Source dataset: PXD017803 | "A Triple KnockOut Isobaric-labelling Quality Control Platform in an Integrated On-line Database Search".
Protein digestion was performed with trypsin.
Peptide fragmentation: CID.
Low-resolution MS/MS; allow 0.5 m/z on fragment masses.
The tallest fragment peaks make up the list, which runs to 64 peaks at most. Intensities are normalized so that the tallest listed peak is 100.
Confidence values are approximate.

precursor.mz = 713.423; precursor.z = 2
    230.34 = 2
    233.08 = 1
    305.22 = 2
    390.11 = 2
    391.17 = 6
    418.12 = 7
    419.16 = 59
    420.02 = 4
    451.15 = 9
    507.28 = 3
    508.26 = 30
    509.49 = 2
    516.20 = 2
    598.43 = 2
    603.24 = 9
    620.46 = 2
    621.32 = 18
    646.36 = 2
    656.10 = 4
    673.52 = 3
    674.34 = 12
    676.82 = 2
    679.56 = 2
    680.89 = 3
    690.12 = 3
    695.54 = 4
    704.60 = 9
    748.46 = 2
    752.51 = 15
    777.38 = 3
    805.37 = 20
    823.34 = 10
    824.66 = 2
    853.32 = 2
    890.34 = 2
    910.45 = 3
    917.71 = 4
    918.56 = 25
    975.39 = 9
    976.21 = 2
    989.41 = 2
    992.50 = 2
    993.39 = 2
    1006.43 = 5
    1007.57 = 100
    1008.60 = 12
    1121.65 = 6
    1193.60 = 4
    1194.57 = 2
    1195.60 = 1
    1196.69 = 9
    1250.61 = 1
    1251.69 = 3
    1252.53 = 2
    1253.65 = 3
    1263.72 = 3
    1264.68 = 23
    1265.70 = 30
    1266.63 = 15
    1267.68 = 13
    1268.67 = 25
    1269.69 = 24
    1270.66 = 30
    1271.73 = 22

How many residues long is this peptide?
A total of 8 residues.

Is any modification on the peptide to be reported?
Yes, modified as follows: an iTRAQ 8-plex tag on the N-terminus and an iTRAQ 8-plex tag on K8.

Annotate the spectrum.
y1 +K(+304.21): 451.15
y2 +G: 508.26
y3 +L: 621.32
y4 +M: 752.51
y5 +A: 823.34
y6 +S: 910.45
y7 +P: 1007.57
b1 +(+304.21)-N: 419.16
b2 +P: 516.20
b3 +S: 603.24
b4 +A: 674.34
b5 +M: 805.37
b6 +L: 918.56
b7 +G: 975.39
y7-18: 989.41
a1: 391.17
a5: 777.38
a6: 890.34
parent-18^2+: 704.60
b1 iso1: 420.02
b7 iso1: 976.21
y7 iso1: 1008.60

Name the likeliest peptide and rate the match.
(+304.21)-NPSAMLGK(+304.21) (confidence 99%)

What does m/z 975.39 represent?
m/z 975.39 is assigned as b7, that is, the first 7 residues (NPSAMLG), charge 1+.

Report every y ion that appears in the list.
y1, y2, y3, y4, y5, y6 and y7.

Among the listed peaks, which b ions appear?
b1, b2, b3, b4, b5, b6 and b7.

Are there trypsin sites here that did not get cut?
Missed cleavages: none.